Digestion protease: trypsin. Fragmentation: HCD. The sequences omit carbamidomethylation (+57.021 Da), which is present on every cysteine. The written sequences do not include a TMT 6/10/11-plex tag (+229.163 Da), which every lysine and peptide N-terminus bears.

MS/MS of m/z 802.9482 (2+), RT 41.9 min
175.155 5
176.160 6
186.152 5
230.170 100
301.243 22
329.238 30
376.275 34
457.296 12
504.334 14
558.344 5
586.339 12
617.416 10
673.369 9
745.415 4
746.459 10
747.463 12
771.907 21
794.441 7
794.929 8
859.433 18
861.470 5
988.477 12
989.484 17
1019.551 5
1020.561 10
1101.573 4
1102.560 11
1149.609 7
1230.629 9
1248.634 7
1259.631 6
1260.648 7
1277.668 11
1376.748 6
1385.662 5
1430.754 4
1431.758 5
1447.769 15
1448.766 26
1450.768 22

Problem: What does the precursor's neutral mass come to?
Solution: 1603.882 Da, found by subtracting 1.00728 from the m/z and multiplying the difference by 2.

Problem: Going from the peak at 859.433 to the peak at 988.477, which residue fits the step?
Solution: Taking the difference yields 129.044, in agreement with glutamate (E), residue mass 129.043.

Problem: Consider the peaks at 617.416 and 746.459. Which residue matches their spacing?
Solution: For a gap of 129.043, the match is glutamate (E), with residue mass 129.043.

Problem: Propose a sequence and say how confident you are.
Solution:
1. VQESADELQK (firm)

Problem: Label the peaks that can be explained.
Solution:
376.275,y1
504.334,y2
617.416,y3
746.459,y4
1019.551,y7
329.238,b1
457.296,b2
586.339,b3
673.369,b4
859.433,b6
988.477,b7
1259.631,y9-NH3
301.243,a1
558.344,a3
794.441,p-NH3 2+
230.170,cleaved tag

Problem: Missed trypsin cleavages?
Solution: Zero missed sites.

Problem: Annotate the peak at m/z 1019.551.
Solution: m/z 1019.551 is identified as y7, representing the last 7 residues (SADELQK), charge 1+.

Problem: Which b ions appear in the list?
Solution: b1, b2, b3, b4, b6 and b7.

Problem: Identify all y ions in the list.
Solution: y1, y2, y3, y4 and y7.